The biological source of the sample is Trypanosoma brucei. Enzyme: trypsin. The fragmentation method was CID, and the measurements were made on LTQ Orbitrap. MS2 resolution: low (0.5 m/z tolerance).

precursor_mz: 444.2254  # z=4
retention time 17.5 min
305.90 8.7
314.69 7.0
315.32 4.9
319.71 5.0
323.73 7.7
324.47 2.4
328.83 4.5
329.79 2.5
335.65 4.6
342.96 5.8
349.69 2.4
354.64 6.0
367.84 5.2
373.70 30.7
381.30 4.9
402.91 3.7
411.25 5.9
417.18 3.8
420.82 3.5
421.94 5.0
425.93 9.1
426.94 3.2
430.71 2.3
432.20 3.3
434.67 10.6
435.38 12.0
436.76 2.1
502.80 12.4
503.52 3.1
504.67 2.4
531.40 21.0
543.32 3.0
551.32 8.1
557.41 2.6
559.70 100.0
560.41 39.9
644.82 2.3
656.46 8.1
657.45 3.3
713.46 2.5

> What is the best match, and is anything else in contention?
- VKEEGLGGNEDSERVR: almost certain, 99%

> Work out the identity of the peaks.
mz,ion
559.70,y10^2
373.70,y10^3
531.40,y9^2
502.80,y8^2
656.46,b6
657.45,b6 isotope
543.32,b5
713.46,b7
644.82,y12^2

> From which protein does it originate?
Replication protein A subunit (Tb11.01.0870, Q384B5), residues 406 to 421.

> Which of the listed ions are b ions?
b5, b6 and b7.

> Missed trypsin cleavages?
2; cleavage was missed after K2 and R14.

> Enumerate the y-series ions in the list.
y8, y9, y10 and y12.